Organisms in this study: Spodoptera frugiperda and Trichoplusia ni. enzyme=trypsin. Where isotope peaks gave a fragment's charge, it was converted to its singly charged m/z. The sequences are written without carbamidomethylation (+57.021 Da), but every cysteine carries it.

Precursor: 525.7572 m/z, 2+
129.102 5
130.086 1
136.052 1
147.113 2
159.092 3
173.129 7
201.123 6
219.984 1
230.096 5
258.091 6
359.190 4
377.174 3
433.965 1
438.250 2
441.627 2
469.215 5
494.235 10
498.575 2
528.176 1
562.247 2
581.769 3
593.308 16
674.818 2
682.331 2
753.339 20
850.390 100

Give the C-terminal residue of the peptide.
Arginine [R].

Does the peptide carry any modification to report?
No, nothing to report.

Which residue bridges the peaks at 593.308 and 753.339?
Observed 160.031, residue mass 160.031, matched to cysteine (C) with carbamidomethylation.

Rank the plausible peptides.
1. ISPCVTMSR: firm, 99%

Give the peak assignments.
a2 (173.129), b2 (201.123), internal-PC-CO (230.096), internal-PC (258.091), y6^2 (377.174), y8^2 (469.215), y4 (494.235), y5 (593.308), y6 (753.339), y7 (850.390)

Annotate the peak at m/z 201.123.
The identity of the m/z 201.123 peak is b2: the first 2 residues (IS), charge 1+.

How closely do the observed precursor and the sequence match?
Theoretical m/z 525.7572; mass error +0.1 ppm.